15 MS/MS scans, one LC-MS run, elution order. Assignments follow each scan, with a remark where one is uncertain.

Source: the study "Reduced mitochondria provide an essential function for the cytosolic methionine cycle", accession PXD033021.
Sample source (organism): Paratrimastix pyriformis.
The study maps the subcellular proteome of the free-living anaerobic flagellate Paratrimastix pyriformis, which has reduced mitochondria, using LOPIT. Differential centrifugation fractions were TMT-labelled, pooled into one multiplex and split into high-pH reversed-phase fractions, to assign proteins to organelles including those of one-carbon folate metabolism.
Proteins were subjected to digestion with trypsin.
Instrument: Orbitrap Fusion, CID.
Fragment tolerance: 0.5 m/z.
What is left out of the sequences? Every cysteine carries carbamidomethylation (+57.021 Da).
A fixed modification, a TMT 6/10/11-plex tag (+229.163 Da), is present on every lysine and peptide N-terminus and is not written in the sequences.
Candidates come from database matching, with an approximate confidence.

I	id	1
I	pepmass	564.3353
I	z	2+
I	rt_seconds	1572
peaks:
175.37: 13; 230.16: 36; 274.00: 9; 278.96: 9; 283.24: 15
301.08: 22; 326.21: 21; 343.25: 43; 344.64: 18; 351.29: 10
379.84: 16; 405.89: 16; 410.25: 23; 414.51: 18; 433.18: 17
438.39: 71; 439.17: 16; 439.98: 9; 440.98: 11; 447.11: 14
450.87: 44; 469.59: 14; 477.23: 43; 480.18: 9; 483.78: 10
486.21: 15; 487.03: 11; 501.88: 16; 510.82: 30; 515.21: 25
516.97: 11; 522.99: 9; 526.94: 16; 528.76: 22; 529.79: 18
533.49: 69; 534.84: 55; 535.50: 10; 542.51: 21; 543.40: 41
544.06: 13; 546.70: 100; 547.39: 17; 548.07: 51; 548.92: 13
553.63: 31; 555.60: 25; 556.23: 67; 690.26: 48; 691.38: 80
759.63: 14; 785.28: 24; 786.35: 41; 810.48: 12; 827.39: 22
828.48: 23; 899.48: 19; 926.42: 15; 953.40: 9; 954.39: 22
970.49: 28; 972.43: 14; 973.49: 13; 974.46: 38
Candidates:
#1 AHPLHPAR, probability 60%
Peak identities: 438.39 b2; 556.23 precursor-NH3 2+; 690.26 y6; 343.25 y3; 477.23 b7 2+; 785.28 b5; 410.25 a2; 827.39 y7; 301.08 b1; 953.40 b7; 480.18 y4

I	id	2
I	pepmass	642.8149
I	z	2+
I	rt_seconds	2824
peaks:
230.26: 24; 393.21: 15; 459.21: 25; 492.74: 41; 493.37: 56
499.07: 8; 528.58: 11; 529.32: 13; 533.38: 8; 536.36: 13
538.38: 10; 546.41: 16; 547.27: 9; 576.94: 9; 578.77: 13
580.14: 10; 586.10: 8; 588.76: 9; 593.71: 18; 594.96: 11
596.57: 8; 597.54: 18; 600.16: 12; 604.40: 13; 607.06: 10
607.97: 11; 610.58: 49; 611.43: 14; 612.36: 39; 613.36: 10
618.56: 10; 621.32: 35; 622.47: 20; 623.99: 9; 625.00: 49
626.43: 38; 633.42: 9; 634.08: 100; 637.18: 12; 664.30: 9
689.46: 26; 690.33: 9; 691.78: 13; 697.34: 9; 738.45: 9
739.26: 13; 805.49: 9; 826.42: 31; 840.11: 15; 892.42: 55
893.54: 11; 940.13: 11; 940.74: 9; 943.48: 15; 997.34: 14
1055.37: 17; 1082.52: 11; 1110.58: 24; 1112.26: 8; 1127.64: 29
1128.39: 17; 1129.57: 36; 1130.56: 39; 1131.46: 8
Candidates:
#1 YGSCENGIR, probability 70%
Peak identities: 634.08 precursor-H2O 2+; 892.42 y8; 826.42 b5; 459.21 y4; 230.26 y4 2+; 1110.58 b8; 393.21 b1; 997.34 b7; 893.54 y8 iso1; 697.34 b4

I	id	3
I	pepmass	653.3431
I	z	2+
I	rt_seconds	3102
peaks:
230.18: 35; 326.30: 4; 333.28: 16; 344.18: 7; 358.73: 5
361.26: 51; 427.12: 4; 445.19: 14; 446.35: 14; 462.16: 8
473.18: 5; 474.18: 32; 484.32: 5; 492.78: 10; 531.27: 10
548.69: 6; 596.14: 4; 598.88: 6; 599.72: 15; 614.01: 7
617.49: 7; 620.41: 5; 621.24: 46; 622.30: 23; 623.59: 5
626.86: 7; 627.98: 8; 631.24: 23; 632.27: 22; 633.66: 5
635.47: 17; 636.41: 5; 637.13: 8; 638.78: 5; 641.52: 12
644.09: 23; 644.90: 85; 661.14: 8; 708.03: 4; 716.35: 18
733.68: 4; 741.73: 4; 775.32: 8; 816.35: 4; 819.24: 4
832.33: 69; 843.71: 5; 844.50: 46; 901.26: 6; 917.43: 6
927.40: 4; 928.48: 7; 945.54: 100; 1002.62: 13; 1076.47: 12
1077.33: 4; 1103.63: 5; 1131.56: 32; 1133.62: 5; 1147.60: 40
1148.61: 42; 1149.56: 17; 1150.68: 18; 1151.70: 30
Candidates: no confident match

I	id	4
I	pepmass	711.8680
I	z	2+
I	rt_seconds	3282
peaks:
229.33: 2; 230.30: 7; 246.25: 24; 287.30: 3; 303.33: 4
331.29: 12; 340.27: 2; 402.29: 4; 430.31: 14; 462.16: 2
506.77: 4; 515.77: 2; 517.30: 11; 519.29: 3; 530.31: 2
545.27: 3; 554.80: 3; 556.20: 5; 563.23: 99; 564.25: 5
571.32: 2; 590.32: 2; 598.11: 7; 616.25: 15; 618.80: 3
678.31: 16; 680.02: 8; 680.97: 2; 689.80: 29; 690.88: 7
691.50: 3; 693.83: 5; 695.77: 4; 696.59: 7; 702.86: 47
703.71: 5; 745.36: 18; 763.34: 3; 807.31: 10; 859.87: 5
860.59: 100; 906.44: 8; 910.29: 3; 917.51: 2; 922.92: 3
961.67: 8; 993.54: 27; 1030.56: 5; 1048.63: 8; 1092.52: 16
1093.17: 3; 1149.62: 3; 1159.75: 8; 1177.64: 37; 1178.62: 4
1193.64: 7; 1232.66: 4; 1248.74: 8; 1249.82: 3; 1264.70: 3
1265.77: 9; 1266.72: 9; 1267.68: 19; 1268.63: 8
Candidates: unknown

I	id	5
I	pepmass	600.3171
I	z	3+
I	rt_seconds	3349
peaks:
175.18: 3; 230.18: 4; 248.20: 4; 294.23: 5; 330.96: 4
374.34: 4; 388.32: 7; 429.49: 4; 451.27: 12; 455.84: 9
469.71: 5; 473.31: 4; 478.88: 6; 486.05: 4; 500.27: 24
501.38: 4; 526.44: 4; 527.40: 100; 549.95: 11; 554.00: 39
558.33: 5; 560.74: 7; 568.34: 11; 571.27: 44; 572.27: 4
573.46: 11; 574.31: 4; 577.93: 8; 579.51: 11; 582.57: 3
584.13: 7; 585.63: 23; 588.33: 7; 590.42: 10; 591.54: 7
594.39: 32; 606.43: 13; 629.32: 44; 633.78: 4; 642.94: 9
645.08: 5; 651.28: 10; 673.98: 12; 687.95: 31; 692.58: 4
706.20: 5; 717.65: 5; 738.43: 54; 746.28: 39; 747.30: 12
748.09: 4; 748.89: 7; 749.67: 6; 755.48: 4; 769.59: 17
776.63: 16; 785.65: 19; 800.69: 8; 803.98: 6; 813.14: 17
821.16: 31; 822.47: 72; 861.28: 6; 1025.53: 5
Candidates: no confident match

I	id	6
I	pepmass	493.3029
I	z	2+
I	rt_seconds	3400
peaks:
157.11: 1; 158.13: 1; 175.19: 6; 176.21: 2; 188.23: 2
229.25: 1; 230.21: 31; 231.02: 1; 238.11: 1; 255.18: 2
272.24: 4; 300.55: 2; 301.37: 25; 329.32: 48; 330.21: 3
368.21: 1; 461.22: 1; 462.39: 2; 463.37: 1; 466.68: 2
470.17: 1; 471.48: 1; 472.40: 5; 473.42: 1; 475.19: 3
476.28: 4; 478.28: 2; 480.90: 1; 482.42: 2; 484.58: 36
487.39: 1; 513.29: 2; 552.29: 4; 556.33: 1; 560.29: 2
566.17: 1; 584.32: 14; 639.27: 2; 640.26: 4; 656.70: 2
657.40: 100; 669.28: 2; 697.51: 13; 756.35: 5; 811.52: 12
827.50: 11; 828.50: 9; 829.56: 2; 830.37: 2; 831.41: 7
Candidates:
#1 VPSAINR, probability 95%
Peak identities: 657.40 y6; 329.32 b1; 484.58 precursor-H2O 2+; 301.37 a1; 584.32 b4; 697.51 b5; 811.52 b6; 175.19 y1

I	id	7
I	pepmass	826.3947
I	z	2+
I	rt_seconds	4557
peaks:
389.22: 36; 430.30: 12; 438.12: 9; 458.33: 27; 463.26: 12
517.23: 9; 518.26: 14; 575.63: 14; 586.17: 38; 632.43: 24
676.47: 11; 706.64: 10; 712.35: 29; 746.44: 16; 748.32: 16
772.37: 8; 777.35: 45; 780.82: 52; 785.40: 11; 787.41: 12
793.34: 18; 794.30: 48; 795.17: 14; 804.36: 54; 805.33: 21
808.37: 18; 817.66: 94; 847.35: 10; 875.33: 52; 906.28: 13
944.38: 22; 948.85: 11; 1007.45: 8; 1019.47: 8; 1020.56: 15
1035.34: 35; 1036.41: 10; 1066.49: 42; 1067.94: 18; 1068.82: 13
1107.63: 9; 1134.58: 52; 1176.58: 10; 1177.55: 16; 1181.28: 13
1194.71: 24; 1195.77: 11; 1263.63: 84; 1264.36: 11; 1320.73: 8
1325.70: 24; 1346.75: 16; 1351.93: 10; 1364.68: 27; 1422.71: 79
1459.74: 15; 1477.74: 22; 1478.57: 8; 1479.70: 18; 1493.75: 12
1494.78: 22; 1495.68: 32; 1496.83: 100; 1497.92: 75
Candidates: unknown

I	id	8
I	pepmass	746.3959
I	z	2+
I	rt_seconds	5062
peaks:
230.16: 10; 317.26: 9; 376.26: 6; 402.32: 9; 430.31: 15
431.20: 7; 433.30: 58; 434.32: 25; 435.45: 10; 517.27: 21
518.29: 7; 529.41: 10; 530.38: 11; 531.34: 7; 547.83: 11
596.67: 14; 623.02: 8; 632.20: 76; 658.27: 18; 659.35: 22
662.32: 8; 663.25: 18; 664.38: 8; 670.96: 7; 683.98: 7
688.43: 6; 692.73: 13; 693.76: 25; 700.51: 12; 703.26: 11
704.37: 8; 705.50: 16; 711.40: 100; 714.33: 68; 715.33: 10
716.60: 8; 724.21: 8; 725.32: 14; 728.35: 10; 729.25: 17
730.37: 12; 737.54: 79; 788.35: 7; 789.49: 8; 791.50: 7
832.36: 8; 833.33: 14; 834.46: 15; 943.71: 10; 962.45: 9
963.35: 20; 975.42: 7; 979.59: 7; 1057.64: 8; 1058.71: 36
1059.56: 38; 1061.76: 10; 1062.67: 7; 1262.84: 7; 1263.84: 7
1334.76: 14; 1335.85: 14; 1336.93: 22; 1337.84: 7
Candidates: unknown

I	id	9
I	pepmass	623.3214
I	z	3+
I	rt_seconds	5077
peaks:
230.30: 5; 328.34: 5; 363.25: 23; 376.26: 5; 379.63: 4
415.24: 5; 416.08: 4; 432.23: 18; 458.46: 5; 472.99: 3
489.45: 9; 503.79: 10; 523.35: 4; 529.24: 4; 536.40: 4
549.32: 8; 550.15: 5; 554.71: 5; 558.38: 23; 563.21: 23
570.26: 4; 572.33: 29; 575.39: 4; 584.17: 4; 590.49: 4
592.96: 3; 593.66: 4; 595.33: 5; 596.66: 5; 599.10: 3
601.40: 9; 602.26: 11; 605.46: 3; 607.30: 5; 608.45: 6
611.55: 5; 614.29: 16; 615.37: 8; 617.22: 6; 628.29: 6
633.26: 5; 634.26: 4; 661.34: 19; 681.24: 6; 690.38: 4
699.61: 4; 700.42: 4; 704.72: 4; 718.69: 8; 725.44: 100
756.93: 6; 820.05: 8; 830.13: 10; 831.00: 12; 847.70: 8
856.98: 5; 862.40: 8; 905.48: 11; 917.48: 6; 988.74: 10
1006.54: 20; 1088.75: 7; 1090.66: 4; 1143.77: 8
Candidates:
#1 LTGCPFTHPPVPCR, probability 95%
Peak identities: 725.44 y6; 572.33 b8 2+; 363.25 y6 2+; 563.21 b8-H2O 2+; 1006.54 b7; 661.34 b4; 432.23 y3; 905.48 b6; 503.79 b7 2+; 718.69 b11 2+; 862.40 y7; 628.29 y5

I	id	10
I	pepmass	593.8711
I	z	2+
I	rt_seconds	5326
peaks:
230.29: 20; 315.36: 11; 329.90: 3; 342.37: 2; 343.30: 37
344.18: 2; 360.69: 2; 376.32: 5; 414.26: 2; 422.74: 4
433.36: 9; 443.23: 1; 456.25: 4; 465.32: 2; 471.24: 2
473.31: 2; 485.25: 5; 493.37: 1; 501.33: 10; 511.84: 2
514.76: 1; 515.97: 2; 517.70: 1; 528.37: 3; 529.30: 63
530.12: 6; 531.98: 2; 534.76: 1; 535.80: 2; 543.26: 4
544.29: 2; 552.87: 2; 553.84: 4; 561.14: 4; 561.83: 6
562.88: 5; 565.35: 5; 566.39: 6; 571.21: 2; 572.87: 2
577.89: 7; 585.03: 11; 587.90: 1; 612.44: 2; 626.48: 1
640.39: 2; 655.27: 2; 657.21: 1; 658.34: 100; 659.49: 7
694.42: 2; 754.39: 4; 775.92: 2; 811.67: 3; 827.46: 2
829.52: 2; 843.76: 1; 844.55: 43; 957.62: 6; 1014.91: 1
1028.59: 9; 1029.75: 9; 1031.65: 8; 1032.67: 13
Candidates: no confident match

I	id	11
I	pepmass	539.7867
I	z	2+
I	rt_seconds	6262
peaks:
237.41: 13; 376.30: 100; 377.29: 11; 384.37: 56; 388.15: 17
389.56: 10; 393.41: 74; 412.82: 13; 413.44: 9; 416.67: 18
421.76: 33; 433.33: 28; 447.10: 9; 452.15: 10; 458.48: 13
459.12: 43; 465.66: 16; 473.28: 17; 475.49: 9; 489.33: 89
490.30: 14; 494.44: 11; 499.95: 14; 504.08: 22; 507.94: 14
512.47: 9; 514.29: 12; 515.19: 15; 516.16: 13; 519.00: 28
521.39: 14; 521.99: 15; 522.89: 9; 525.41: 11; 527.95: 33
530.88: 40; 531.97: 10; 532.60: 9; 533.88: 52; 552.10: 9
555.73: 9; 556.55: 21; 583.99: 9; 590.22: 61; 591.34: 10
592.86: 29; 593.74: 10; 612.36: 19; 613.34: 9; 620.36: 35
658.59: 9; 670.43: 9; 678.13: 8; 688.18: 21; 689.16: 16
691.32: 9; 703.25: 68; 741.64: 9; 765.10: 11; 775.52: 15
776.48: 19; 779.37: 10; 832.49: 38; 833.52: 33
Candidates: no reliable match

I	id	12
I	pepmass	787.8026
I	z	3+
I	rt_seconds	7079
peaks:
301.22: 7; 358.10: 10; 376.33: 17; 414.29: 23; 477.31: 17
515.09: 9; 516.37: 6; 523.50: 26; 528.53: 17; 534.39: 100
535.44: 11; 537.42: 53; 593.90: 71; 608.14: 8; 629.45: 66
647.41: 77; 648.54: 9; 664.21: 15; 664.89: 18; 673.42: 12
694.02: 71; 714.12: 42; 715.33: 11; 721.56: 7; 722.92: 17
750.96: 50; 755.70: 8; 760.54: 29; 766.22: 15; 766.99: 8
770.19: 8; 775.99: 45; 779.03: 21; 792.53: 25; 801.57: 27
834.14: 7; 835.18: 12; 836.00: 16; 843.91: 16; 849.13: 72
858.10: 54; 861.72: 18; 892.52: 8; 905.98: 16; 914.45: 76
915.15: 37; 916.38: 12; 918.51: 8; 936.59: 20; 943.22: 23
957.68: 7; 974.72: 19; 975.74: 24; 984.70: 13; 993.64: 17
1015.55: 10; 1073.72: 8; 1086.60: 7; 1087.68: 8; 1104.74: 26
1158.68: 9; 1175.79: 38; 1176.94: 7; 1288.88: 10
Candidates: unknown

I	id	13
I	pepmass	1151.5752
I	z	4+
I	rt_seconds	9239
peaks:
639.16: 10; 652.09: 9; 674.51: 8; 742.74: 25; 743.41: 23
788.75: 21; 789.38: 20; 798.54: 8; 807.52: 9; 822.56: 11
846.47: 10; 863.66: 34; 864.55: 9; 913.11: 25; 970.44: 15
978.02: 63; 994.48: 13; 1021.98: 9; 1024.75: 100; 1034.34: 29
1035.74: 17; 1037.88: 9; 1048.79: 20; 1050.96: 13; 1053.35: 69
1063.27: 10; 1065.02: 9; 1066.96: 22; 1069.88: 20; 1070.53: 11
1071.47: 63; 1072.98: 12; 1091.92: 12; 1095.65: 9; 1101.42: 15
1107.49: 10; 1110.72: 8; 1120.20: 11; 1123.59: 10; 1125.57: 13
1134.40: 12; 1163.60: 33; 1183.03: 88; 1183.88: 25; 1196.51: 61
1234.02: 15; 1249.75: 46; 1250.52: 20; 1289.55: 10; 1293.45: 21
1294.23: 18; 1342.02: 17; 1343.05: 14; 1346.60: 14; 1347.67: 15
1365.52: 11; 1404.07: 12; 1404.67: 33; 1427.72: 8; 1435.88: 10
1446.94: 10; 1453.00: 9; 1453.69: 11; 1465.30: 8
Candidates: no peptide assigned

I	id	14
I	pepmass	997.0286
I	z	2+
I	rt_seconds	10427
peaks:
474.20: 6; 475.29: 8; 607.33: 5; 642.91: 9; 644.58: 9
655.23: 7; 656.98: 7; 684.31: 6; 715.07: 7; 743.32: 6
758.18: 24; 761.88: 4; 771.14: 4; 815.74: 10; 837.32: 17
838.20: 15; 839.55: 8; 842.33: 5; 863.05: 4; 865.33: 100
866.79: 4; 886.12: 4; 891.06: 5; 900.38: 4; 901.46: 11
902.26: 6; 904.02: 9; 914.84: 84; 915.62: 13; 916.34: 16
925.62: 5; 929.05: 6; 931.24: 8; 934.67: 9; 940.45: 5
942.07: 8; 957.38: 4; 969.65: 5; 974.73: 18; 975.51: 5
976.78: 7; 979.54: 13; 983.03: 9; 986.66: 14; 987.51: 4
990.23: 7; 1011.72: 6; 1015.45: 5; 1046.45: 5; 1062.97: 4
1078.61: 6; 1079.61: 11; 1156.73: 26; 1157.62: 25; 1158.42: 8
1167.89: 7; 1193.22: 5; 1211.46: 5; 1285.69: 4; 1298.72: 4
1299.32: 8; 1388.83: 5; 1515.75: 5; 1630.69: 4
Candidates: no reliable match

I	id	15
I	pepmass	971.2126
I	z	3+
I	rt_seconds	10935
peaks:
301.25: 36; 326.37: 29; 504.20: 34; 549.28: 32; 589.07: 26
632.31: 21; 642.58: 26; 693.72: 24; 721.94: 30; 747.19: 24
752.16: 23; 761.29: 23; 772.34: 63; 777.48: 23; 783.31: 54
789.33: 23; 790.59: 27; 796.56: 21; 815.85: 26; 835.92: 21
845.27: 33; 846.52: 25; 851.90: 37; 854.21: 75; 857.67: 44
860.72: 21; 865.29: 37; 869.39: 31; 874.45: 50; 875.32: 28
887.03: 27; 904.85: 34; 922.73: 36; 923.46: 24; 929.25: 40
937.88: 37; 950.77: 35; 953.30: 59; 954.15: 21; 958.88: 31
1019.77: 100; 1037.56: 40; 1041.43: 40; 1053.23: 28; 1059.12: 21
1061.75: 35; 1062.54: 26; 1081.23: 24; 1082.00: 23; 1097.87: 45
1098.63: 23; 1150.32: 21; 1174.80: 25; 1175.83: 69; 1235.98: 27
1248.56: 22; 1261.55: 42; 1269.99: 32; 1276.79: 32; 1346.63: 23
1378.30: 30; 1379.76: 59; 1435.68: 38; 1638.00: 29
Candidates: no reliable match